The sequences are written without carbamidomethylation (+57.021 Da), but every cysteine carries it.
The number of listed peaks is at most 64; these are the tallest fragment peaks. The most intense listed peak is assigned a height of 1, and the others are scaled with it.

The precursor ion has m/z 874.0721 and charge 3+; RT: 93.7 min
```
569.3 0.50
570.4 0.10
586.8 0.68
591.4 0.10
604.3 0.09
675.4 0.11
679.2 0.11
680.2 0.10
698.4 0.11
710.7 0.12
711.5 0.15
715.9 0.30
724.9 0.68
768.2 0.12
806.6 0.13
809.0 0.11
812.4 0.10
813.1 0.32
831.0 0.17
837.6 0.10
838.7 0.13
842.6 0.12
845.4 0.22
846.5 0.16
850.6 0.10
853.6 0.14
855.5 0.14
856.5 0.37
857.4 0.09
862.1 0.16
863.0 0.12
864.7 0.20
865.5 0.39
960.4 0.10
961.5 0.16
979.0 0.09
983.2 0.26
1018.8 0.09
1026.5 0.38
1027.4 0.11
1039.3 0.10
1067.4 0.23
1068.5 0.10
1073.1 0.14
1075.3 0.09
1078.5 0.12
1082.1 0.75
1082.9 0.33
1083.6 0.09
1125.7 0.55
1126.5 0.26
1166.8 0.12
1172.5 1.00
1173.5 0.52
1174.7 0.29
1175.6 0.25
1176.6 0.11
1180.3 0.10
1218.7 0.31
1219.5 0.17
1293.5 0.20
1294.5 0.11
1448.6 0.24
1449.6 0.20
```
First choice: ALGESPTPHIGECVPDDFEPAEPR (confidence 0.99)
Modifications: only the fixed ones
Molecular formula: C113H170N30O40S
Mass error: +1.3 ppm
Matched intensity: 49%
Bond coverage: 11 of 23
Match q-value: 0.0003
Measured neutral mass: 2619.194 Da
Ions assigned:
- y5, 569.3
- y5 isotope, 570.4
- b13++, 675.4
- y6, 698.4
- b14++, 724.9
- y22+++, 813.1
- b16++, 831.0
- y7, 845.4
- y7 isotope, 846.5
- y23+++, 850.6
- y8, 960.4
- y17++, 983.2
- b19++, 1026.5
- y9 or b20++, 1075.3
- y19++, 1082.1
- y20++, 1125.7
- y10, 1172.5
- y10 isotope, 1173.5
- y22++, 1218.7
- b14, 1448.6
- b14 isotope, 1449.6

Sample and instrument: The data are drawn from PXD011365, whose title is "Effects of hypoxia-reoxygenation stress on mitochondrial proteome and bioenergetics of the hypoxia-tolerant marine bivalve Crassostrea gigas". Organism of origin: Magallana gigas. Cleaved with trypsin. Fragmentation mode: CID. Fragment masses are of low resolution, good to about 0.5 m/z.